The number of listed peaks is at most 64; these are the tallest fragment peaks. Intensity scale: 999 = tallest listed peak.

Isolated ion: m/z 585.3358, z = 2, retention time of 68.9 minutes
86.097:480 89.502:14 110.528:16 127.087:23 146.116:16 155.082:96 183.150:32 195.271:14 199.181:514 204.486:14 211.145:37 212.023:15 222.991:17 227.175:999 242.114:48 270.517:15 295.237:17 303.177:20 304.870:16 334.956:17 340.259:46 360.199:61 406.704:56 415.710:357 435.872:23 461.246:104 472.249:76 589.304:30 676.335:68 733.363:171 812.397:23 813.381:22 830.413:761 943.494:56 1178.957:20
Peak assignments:
  303.177 y3
  360.199 y4
  461.246 y5
  589.304 y6
  676.335 y7
  733.363 y8
  830.413 y9
  415.710 y9++
  943.494 y10
  472.249 y10++
  227.175 b2
  340.259 b3
  812.397 y9-H2O
  813.381 y9-NH3
  406.704 y9-H2O++
  199.181 a2
  127.087 internal-PG-CO
  155.082 internal-PG
  183.150 internal-LP-CO
  211.145 internal-LP
  242.114 internal-PGS
  86.097 immonium L/I
Interpretation: LLLPGSQTGAGR
Assignment confidence: 0.99
Elemental formula: C50H88N16O16
Calculated mass: 1168.6564 Da
Error: +0.5 ppm
Bond coverage: 8 of 11
Measured neutral mass: 1168.657 Da

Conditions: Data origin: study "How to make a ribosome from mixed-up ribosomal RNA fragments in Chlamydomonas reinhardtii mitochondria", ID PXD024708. organism=Chlamydomonas reinhardtii. Digestion of the proteins employed trypsin. MS instrument: Q Exactive.